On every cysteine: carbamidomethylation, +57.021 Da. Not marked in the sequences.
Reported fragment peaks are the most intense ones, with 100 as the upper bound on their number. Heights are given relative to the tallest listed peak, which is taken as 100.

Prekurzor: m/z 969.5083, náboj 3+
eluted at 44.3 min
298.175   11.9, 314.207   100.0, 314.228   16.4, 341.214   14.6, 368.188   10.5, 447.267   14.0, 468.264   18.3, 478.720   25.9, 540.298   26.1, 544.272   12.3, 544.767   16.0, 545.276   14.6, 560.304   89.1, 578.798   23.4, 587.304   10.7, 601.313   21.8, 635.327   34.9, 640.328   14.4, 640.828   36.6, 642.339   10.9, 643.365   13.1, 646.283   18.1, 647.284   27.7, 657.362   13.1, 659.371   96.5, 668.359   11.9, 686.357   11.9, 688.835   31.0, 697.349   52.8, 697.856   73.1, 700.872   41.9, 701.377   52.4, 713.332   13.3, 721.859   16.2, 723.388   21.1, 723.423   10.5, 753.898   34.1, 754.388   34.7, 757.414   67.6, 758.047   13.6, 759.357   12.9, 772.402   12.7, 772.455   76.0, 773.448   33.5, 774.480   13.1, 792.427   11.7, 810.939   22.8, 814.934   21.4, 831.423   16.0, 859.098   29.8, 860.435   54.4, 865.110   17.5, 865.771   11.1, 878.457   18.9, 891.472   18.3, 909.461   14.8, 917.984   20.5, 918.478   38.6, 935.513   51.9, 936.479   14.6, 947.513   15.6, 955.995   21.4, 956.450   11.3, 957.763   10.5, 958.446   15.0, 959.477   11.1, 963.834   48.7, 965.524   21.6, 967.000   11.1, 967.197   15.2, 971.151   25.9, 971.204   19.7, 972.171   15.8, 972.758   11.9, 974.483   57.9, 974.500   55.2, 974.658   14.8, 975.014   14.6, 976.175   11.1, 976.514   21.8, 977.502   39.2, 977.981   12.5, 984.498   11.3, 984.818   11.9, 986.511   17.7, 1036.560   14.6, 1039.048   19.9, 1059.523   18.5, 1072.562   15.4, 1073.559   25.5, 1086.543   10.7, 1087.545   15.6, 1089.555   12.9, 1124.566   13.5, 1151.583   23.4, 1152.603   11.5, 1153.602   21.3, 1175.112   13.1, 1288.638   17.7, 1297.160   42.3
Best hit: SLIPEEFEIKTLINQDTYLVNGELK
Reliability: fairly confident, 90%
Elemental formula: C132H212N30O43
Calculated mass: 2905.5325 Da
Mass error: -10.1 ppm
Measured neutral mass: 2905.503 Da
Order not fixed by the main ion series: S1-I3, P4-E5, E6-L12, N21-K25
Assigned peaks: {"314.207": "b3", "341.214": "LIN internal", "468.264": "y8(2+)", "540.298": "b5", "560.304": "y5", "635.327": "b11-H2O(2+)", "640.328": "y11(2+)", "642.339": "y6-NH3", "659.371": "y6", "688.835": "y12-NH3(2+)", "697.349": "y12(2+)", "697.856": "y12(2+) isotope", "753.898": "y13(2+)", "757.414": "b13(2+)", "772.455": "y7", "865.110": "y22(3+)", "918.478": "y8-NH3", "935.513": "y8", "963.834": "p-NH3(3+)", "977.502": "b17-H2O(2+)", "986.511": "b17(2+)", "1036.560": "y9", "1059.523": "b18-NH3(2+)", "1151.583": "y10", "1175.112": "y20-H2O(2+)", "1288.638": "y22-NH3(2+)", "1297.160": "y22(2+)"}

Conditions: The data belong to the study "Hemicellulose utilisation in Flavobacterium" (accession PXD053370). Derived from Flavobacterium sp. F52. Recorded for this sample: material: whole cells; medium: minimal A medium with glucose. The proteins had been digested by trypsin. Instrument | Orbitrap Fusion.